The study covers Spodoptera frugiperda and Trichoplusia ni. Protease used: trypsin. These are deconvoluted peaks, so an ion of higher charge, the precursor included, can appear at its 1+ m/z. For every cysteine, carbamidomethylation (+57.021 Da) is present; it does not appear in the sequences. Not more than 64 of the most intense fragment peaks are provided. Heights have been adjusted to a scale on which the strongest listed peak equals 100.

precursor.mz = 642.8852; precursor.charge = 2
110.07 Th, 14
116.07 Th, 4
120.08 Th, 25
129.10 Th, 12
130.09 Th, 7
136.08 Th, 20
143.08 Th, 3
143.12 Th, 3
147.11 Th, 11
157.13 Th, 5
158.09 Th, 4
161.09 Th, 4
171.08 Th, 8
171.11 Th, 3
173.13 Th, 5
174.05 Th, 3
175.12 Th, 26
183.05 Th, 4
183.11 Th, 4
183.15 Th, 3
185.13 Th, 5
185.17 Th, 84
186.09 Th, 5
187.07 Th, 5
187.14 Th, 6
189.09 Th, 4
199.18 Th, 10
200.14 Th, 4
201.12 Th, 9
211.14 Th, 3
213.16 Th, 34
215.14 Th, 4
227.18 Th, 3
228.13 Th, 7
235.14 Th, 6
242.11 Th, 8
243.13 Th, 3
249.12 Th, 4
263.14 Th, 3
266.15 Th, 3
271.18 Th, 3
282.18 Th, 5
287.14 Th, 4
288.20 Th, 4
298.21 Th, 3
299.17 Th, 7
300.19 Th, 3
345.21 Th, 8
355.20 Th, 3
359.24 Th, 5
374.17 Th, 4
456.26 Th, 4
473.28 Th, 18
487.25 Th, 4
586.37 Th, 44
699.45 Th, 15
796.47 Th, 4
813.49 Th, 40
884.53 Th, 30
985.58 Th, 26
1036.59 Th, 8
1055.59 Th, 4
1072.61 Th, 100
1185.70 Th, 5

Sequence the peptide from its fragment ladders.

Precursor (2+) at m/z 642.8852: neutral mass 1283.756 Da.

Series: y; read from: C-terminus; start: water plus a proton (19.018):
y1 175.12: +156.10 = R
y2 288.20: +113.08 = L/I
y3 359.24: +71.04 = A
y4 473.28: +114.04 = N
y5 586.37: +113.09 = L/I
y6 699.45: +113.08 = L/I
y7 813.49: +114.04 = N
y8 884.53: +71.04 = A
y9 985.58: +101.05 = T
y10 1072.61: +87.03 = S
y11 1185.70: +113.09 = L/I
Gap from the last y ion to MH+: 99.06 = V

b series (read from the N-terminus; start 1.007, a proton):
b2 213.16: +212.15 = a mass that would fit L/I + V
b3 300.19: +87.03 = S

Match = VLSTANILNALR, mass (calc.) = 1283.756 Da. These steps cannot tell L from I.

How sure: 0.99
Fragment assignments: 157.13 = int AL-CO; 158.09 = y1-NH3; 161.09 = int ST-CO; 171.08 = int ST-H2O; 173.13 = int LS-CO; 175.12 = y1; 183.11 = int LS-H2O; 185.13 = int AL; 185.17 = a2; 186.09 = int AN; 189.09 = int ST; 199.18 = int IL-CO; 200.14 = int NI-CO; 201.12 = int LS; 213.16 = b2; 227.18 = int IL; 228.13 = int NI; 271.18 = y2-NH3; 282.18 = b3-H2O; 287.14 = int TAN; 288.20 = y2; 299.17 = int ANI; 300.19 = b3; 359.24 = y3; 374.17 = int STAN; 456.26 = y4-NH3; 473.28 = y4; 586.37 = y5; 699.45 = y6; 796.47 = y7-NH3; 813.49 = y7; 884.53 = y8; 985.58 = y9; 1055.59 = y10-NH3; 1072.61 = y10; 1185.70 = y11